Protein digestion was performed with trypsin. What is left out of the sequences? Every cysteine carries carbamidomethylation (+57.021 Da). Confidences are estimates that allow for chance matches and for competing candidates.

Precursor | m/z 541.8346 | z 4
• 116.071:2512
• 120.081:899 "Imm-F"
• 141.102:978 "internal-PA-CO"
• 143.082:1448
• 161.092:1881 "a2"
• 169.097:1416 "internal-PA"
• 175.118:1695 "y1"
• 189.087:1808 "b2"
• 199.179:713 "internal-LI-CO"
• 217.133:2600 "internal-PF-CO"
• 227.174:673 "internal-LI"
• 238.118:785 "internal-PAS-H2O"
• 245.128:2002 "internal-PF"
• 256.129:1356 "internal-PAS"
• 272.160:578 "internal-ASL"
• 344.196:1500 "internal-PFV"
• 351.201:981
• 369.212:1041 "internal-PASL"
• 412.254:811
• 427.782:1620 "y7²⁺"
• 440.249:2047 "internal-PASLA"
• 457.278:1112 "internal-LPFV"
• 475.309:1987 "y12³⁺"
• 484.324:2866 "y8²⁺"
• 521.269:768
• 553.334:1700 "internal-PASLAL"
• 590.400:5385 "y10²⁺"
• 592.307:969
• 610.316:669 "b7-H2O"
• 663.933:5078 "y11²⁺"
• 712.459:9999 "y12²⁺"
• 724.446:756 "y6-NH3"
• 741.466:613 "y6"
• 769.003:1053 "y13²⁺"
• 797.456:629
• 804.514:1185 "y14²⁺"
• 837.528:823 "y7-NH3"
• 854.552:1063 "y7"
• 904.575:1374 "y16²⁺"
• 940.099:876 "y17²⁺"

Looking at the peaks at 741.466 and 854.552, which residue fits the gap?
The gap comes to 113.086. The residue that fits is leucine or isoleucine (L/I), residue mass 113.084.

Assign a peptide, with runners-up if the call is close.
STPASLALPFVLILTVPLRR
Confidence: 0.99
Close rivals: none found

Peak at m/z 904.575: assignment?
The annotation at m/z 904.575 is y16²⁺, which stands for the last 16 residues (SLALPFVLILTVPLRR), charge 2+.

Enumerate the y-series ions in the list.
y1, y6, y7, y8, y10, y11, y12, y13, y14, y16 and y17.

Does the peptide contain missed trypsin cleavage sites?
1 missed: after R19.

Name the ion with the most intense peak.
m/z 712.459 is assigned as y12²⁺, that is, the last 12 residues (PFVLILTVPLRR), charge 2+.